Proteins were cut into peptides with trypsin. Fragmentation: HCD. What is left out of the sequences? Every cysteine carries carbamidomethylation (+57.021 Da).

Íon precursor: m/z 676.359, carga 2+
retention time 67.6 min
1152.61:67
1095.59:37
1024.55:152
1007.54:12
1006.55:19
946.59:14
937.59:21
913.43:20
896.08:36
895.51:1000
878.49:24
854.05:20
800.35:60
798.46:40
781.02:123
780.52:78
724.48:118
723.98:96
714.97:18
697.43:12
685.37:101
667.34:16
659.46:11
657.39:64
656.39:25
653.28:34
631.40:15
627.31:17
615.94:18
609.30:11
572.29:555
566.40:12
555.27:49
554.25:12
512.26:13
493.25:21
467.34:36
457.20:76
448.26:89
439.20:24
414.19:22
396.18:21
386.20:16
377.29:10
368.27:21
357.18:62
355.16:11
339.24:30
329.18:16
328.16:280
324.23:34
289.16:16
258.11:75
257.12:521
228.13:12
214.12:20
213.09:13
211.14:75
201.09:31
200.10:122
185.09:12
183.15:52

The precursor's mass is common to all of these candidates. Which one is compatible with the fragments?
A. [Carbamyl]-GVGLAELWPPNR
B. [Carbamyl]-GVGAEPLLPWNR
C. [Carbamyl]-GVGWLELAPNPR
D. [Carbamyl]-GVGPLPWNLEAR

(B)

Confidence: almost certain, 99%
Annotated peaks: 183.15: internal-PL-CO, 200.10: b2, 201.09: internal-AE, 211.14: internal-PL, 228.13: internal-VGA, 257.12: b3, 258.11: internal-GAE, 289.16: y2, 324.23: internal-PLL, 328.16: b4, 355.16: internal-GAEP, 357.18: internal-VGAE, 439.20: b5-H2O, 448.26: y7++, 457.20: b5, 554.25: b6, 555.27: y4-NH3, 572.29: y4, 667.34: b7, 685.37: y5, 798.46: y6, 878.49: y7-NH3, 895.51: y7, 1006.55: y8-H2O, 1007.54: y8-NH3, 1024.55: y8, 1095.59: y9, 1152.61: y10